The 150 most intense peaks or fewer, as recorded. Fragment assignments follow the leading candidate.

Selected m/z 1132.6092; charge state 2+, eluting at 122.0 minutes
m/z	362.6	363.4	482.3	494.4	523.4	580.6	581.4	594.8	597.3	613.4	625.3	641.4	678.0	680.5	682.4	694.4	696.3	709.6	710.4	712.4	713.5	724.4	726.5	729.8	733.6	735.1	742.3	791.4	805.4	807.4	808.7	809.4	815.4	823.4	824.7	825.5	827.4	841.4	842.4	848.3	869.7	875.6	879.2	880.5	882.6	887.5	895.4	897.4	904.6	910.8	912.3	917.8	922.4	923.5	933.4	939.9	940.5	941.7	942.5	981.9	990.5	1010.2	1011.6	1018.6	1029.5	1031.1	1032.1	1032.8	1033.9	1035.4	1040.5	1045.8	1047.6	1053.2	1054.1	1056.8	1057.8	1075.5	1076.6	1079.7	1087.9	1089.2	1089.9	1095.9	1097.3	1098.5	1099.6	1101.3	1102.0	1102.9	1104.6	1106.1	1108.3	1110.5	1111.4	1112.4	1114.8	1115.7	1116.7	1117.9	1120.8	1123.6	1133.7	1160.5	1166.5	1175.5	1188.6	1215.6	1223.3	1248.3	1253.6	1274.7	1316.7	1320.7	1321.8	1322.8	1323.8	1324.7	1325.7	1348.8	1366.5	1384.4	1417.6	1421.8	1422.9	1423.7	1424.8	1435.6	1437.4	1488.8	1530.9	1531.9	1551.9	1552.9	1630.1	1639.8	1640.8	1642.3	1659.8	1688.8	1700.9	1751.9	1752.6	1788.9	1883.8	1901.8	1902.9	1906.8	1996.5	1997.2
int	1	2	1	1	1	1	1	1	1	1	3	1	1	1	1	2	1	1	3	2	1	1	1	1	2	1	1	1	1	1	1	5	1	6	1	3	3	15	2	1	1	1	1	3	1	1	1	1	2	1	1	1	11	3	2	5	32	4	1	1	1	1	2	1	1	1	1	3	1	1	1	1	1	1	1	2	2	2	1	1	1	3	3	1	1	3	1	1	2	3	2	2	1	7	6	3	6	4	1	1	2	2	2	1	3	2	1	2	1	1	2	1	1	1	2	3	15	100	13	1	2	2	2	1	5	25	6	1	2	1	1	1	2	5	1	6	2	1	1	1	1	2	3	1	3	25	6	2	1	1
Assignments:
* 363.4 = y3 +LPK(+6)
* 880.5 = y7
* 1098.5 = y9 +SM
* 1324.7 = y11 +PE
* 1423.7 = y12 +V
* 1552.9 = y13 +E
* 1639.8 = y14 +S
* 625.3 = b6
* 712.4 = b7 +S
* 841.4 = b8 +E
* 940.5 = b9 +V
* 1166.5 = b11 +PE
* 1253.6 = b12 +S
* 1901.8 = b17
* 823.4 = b8-H2O
* 922.4 = b9-H2O
* 1883.8 = b17-H2O
* 1123.6 = parent-H2O++
* 713.5 = b7 isotope
* 842.4 = b8 isotope
* 941.7 = b9 isotope
* 1099.6 = y9 isotope
* 1325.7 = y11 isotope
* 1424.8 = y12 isotope
* 1640.8 = y14 isotope
* 1902.9 = b17 isotope
Candidate: ALVDILSEVPESMFQEILPK(+6)
Assignment confidence: very strong
Modified residues: a heavy SILAC label on K20; Molecular formula: C97[13C]6H168N22O32S; Cleavages seen: 8 of 19; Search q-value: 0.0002; Residues whose order the peaks leave open: A1-L6, P10-E11, F14-I17, L18-K20

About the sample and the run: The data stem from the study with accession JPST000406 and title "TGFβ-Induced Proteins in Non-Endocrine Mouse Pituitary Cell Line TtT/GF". This sample is of Mus musculus origin. Sample details: strain: TtT/GF; material: cultured cells; silac mix: vehicle (light) and TGFβ (heavy); fraction: fraction 2. Protein cleavage by trypsin. Source instrument: LTQ Orbitrap. Fragment masses are of low resolution, good to about 0.5 m/z.